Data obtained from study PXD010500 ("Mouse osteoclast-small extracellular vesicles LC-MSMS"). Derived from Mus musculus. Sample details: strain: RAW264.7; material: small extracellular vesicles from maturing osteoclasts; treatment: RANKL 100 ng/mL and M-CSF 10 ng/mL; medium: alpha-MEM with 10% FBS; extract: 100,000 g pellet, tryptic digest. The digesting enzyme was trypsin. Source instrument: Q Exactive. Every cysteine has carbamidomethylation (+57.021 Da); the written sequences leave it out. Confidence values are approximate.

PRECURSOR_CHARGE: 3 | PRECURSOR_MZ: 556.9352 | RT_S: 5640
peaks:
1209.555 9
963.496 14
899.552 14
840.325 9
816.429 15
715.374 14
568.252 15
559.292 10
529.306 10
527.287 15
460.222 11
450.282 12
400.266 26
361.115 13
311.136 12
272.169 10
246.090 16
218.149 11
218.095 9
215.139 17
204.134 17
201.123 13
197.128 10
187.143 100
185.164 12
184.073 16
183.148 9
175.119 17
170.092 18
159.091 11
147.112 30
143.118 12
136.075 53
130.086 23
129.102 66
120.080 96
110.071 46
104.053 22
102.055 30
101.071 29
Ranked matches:
1. TLNMDMFTWEPRK (99%)
Mods: none
Elemental formula: C74H113N19O21S2
Calculated monoisotopic mass: 1667.7800 Da
Error: +2.3 ppm
Bond coverage: 8 of 12
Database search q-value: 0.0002
From protein: EGF-like repeat and discoidin I-like domain-containing protein 3 (Edil3, O35474)
Precursor neutral mass: 1667.784 Da
Order not shown by the fragments: T1-L2, N3-M4, D5-M6, P11-R12
Ions assigned: 187.143 a2 | 120.080 imm F | 129.102 y1-18 | 102.055 imm E | 147.112 y1 | 400.266 y3 | 130.086 y1-17 | 104.053 imm M | 215.139 b2 | 246.090 int. NM | 816.429 y6 | 963.496 y7 | 715.374 y5 | 361.115 int. NMD | 159.091 imm W | 460.222 b4 | 197.128 b2-18 | 529.306 y4 | 218.095 int. NM-28 | 1209.555 y9